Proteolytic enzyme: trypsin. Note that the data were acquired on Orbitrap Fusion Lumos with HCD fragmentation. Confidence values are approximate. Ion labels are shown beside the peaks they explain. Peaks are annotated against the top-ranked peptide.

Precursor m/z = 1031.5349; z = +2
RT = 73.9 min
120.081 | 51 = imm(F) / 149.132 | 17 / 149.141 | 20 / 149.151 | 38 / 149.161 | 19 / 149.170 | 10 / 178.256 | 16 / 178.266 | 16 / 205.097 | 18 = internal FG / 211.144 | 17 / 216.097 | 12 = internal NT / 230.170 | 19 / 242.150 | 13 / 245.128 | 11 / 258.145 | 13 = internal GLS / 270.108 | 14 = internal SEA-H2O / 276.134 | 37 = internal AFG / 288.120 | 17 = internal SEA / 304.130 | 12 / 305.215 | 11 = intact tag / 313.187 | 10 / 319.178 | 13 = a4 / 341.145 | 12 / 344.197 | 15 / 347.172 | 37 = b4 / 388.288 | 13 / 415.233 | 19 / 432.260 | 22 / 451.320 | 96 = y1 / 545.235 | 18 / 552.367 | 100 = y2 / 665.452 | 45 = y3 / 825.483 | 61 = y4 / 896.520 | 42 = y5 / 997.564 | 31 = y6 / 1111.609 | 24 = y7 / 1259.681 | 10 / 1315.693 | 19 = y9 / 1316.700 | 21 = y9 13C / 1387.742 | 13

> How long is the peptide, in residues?
Its length is 17 residues.

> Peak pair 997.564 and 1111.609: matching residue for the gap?
A residue mass of 114.043, that of asparagine (N), matches the observed gap of 114.045.

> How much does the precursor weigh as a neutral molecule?
Applying (m/z − 1.00728) × 2 yields 2061.055 Da.

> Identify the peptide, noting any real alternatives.
AAFGLSEAGFNTAC[Carbamidomethyl]LTK[TMTpro]
Confidence: 99%
Could also be: none close

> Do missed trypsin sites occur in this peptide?
None.

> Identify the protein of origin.
Succinate dehydrogenase [ubiquinone] flavoprotein subunit, mitochondrial (Sdha, Q8K2B3), residues 76 to 92.

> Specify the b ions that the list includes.
b4.